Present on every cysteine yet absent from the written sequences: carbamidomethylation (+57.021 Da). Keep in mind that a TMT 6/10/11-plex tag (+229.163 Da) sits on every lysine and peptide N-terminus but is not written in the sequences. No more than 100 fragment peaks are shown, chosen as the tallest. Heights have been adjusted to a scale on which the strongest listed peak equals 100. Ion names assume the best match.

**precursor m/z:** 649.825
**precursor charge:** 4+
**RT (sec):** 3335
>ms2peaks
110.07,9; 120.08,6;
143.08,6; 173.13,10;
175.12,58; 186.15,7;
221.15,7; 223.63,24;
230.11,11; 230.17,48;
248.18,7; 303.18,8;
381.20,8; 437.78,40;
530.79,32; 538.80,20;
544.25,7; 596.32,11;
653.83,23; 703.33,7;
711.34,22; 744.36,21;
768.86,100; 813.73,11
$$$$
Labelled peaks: 175.12 = y1 +R; 223.63 = y3^2 +RD; 381.20 = y6^2 +TVD; 530.79 = y9^2 +VTV; 703.33 = y12^2 +DDD; 437.78 = b4^2; 538.80 = b6^2 +SD; 596.32 = b7^2 +D; 653.83 = b8^2 +D; 711.34 = b9^2 +D; 768.86 = b10^2 +D; 544.25 = y4-17; 744.36 = y6-17; 230.17 = tag ion
Proposed peptides:
#1 TAKDSDDDDDVTVTVDRDR [near certain]
Mods: only the fixed ones
Calculated monoisotopic mass: 2595.2666 Da
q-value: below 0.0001

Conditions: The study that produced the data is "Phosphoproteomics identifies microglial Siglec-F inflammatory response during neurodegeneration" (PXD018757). The sample was sourced from Mus musculus. Digestion protease: trypsin. The technique used to fragment the peptides was HCD.